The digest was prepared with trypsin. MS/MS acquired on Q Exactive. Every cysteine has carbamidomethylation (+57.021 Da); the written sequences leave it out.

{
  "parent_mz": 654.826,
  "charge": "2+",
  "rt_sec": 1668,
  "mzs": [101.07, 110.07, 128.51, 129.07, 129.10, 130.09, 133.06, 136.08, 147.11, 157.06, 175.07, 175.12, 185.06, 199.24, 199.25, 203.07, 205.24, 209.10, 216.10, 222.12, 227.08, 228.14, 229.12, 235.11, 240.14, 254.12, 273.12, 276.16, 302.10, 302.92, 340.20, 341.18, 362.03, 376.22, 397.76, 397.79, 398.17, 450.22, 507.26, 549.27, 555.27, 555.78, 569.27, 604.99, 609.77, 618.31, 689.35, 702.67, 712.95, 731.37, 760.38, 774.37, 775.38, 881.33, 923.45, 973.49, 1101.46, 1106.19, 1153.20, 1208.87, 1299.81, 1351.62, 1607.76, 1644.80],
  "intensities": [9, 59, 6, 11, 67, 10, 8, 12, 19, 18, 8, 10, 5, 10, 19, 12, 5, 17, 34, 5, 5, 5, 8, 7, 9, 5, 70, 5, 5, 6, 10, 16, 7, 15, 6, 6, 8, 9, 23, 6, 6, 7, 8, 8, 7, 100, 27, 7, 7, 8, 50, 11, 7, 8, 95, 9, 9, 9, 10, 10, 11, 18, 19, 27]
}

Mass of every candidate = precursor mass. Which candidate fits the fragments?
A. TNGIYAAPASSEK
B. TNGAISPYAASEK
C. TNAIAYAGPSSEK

Candidate A. b and y ions matched to peaks: 10 for A, 4 for B and 4 for C.

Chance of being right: 99%
Interpreted peaks:
129.10,y1-H2O
130.09,y1-NH3
136.08,immonium Y
147.11,y1
157.06,SS-H2O internal
175.07,SS internal
216.10,b2
235.11,YA internal
240.14,AAP internal
273.12,b3
276.16,y2
450.22,y4
549.27,b5
618.31,y6
689.35,y7
760.38,y8
923.45,y9